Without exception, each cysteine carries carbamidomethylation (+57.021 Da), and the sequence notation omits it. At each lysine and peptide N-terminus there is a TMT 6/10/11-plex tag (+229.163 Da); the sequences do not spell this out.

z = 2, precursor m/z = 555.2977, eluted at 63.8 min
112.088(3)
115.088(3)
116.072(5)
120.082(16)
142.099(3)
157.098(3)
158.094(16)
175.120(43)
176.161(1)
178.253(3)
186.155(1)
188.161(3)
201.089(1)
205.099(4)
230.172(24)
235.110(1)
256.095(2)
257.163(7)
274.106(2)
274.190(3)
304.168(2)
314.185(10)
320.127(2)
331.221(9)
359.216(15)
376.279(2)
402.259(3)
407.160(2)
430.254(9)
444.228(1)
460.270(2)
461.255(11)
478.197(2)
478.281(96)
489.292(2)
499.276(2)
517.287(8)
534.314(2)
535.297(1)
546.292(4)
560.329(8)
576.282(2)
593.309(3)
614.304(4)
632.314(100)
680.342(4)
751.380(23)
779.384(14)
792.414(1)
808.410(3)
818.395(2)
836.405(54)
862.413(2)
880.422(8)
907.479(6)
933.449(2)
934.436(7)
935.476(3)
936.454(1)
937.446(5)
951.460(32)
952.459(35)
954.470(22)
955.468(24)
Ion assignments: {"y1": 175.120, "y2": 274.190, "y4": 478.281, "y5": 593.309, "y6": 680.342, "y7": 751.380, "b1": 359.216, "b2": 430.254, "b3": 517.287, "b4": 632.314, "b5": 779.384, "b6": 836.405, "b7": 935.476, "y1-NH3": 158.094, "y2-NH3": 257.163, "y3-NH3": 314.185, "y4-H2O": 460.270, "y4-NH3": 461.255, "y5-NH3": 576.282, "b3-H2O": 499.276, "b4-H2O": 614.304, "b6-H2O": 818.395, "a1": 331.221, "a2": 402.259, "a3": 489.292, "a6": 808.410, "a7": 907.479, "precursor-H2O^2+": 546.292, "int(GV)": 157.098, "int(FG)": 205.099, "int(ASD-H2O)": 256.095, "int(ASD)": 274.106, "int(FGV)": 304.168, "int(DFG)": 320.127, "int(SDFG)": 407.160, "R-NH3 immonium": 112.088, "F immonium": 120.082, "cleaved tag": 230.172}
Best hit: EASDFGVR (99%)
PTMs: only the fixed ones
Molecular formula: C45[13C]4H77N12[15N]O16
Calculated mass: 1108.5716 Da
Protein match: Amidohydrolase (Dhaf_2941, B8FYP1)
Species: Desulfitobacterium hafniense
Order taken from the database: none

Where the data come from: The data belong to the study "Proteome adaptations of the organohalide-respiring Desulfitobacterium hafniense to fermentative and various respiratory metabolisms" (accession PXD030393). Sample from Desulfitobacterium hafniense DCB-2. Sample conditions: strain: DCB-2; material: cells; extract: OFF-Gel peptide fraction; fraction: 01. Proteins were digested with trypsin. How were the spectra acquired? On Orbitrap Fusion Lumos, using HCD.